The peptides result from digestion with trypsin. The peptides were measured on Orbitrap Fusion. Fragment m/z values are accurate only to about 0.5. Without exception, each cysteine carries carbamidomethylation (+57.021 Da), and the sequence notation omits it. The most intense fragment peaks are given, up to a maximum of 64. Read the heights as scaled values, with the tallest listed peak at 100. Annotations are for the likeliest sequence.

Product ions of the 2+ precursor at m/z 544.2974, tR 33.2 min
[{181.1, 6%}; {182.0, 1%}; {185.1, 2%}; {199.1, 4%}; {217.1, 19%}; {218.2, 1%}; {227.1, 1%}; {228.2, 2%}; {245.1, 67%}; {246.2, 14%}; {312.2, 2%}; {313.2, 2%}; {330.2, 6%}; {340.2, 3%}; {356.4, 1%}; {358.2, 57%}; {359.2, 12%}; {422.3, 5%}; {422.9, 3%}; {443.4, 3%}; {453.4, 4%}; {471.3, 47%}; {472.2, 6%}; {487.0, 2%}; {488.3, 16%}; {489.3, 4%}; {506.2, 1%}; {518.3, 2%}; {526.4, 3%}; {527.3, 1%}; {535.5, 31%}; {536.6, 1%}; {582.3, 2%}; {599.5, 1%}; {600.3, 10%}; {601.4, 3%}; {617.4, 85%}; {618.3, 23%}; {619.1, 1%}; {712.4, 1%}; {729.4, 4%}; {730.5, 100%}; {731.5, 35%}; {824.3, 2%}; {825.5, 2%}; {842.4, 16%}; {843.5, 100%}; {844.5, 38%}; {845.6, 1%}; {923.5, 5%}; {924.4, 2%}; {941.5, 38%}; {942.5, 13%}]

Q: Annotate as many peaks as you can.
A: 217.1 [a2], 245.1 [b2], 246.2 [y2], 330.2 [a3], 340.2 [b3-H2O], 358.2 [b3], 422.3 [y7²⁺], 443.4 [a4], 453.4 [b4-H2O], 471.3 [b4], 472.2 [b4+i], 487.0 [y8²⁺], 488.3 [y4], 489.3 [y4+i], 535.5 [precursor-H2O²⁺], 582.3 [b5-H2O], 600.3 [b5], 601.4 [b5+i], 617.4 [y5], 618.3 [y5+i], 729.4 [b6], 730.5 [y6], 731.5 [y6+i], 842.4 [b7], 843.5 [y7], 844.5 [y7+i], 923.5 [b8-H2O], 924.4 [b8-H2O+i], 941.5 [b8], 942.5 [b8+i]

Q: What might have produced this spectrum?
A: DELLEELVK
Conf.: very high
Other candidates: -

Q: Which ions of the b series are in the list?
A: b2, b3, b4, b5, b6, b7 and b8.

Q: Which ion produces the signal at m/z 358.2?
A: The ion b3 accounts for m/z 358.2: the first 3 residues (DEL), charge 1+.